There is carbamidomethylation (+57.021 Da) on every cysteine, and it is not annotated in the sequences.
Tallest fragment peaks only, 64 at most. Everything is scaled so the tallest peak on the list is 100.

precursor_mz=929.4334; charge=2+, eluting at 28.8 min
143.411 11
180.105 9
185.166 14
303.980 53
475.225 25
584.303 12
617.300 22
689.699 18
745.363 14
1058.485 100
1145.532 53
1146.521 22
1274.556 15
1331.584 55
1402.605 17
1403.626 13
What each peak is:
ion	m/z
y4	475.225
y6 +AA	617.300
y7 +Q	745.363
y10 +PES	1058.485
y11 +S	1145.532
y12 +E	1274.556
y13 +G	1331.584
y14 +A	1402.605
b6	584.303
a2	185.166
Candidate: VLDQAGESPESQAAGNER
Chance of being right: 0.90
Alternative assignments: none
Mass error: +1.2 ppm | Share of listed intensity explained: 72% | Protein's organism: Danio rerio | Neutral mass: 1856.852 Da | Stretches of unproven order: V1-Q4, P9-S11, G15-R18

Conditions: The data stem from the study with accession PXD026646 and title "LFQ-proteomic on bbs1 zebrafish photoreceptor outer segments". This sample is of Danio rerio origin. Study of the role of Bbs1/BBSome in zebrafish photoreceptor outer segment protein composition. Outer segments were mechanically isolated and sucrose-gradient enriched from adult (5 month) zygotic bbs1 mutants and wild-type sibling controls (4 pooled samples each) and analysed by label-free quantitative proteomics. Sample conditions: material: photoreceptor outer segments (retina); genotype: bbs1 knockout; time: adult, 5 months; extract: sucrose gradient enriched outer segments. Proteins were digested with trypsin. Acquisition details: instrument Q Exactive HF, fragmentation HCD.